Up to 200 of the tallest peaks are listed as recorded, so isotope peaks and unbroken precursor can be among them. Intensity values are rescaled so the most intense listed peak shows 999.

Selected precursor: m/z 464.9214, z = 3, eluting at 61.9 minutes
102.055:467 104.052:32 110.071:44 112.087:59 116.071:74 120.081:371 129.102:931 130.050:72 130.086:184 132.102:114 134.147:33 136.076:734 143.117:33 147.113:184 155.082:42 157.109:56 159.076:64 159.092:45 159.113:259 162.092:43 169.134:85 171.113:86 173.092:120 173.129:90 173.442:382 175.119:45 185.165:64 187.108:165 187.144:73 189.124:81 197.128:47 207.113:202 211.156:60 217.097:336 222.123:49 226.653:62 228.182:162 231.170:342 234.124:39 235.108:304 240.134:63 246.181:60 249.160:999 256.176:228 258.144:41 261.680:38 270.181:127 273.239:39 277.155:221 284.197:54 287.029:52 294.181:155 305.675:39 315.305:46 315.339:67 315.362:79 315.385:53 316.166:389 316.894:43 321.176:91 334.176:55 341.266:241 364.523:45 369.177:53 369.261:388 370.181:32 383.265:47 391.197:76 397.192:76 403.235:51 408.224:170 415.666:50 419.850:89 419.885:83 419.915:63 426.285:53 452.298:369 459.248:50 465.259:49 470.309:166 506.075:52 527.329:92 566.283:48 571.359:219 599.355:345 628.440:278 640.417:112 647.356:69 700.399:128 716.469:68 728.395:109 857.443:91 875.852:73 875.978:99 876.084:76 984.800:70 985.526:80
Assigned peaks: y1 +K = 147.113 | y2 +F = 294.181 | y3 +N = 408.224 | b2 +RV = 256.176 | b3 +I = 369.261 | b4 +T = 470.309 | b5 +E = 599.355 | b6 +E = 728.395 | b7 +E = 857.443 | b8 +K = 985.526 | y1-H2O = 129.102 | y1-NH3 = 130.086 | y2-NH3 = 277.155 | y3-NH3 = 391.197 | y5-H2O = 647.356 | b2-NH3^2 = 120.081 | b4-H2O = 452.298 | b4-H2O^2 = 226.653 | a2 = 228.182 | a3 = 341.266 | a5 = 571.359 | a6 = 700.399 | precursor-NH3^3 = 459.248 | immonium E = 102.055 | immonium R-NH3 = 112.087
Top candidate: RVITEEEKNFK
Est. probability: 0.99
Mods: none
Monoisotopic mass: 1391.7409 Da
Mass error: +1.1 ppm
Bonds covered: 9 of 10
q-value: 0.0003
Protein: Large ribosomal subunit protein eL13 (RPL13, P26373)
Precursor neutral mass: 1391.742 Da
Stretches of unproven order: R1-V2

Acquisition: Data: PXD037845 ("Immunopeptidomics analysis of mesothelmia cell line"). This sample is of Homo sapiens origin. The peptides went into the measurement without being digested by a protease. Recorded on Orbitrap Fusion.